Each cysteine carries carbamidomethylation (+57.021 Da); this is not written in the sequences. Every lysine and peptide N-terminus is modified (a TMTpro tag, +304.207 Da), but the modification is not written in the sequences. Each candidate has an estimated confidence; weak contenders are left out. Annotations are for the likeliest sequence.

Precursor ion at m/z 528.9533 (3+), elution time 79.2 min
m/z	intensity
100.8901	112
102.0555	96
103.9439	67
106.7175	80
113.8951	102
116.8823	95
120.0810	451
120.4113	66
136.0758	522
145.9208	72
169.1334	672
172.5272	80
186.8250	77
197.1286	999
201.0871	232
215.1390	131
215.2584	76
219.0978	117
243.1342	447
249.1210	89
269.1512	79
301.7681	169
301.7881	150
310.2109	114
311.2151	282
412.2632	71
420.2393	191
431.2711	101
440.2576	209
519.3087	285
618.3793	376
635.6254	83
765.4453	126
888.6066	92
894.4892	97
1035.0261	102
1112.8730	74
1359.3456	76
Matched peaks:
m/z 102.0555: imm(E)
m/z 120.0810: imm(F)
m/z 136.0758: imm(Y)
m/z 201.0871: y_2-H2O
m/z 219.0978: y_2
m/z 310.2109: internal PVI
m/z 420.2393: b_1
m/z 519.3087: b_2
m/z 618.3793: b_3
m/z 765.4453: b_4
m/z 894.4892: b_5
Top candidate: DVVFEYPVIEA (prob. 99%)
Modifications: only the fixed ones
Elemental formula: C69[13C]7H114N12[15N]2O22
Monoisotopic mass: 1583.8408 Da
Error: -1.7 ppm
Share of listed intensity explained: 36%
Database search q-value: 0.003
From protein: Small ribosomal subunit protein eS7y (RPS7B, Q9M885)
Location: 181-191
Protein's organism: Arabidopsis thaliana

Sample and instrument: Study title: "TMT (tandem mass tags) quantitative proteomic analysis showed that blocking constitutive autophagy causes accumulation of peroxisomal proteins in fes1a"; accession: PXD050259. Organism of origin: Arabidopsis thaliana. Sample details: material: seedlings; medium: MS solid medium. Protease: trypsin. Note that the data were acquired on Q Exactive HF with HCD fragmentation.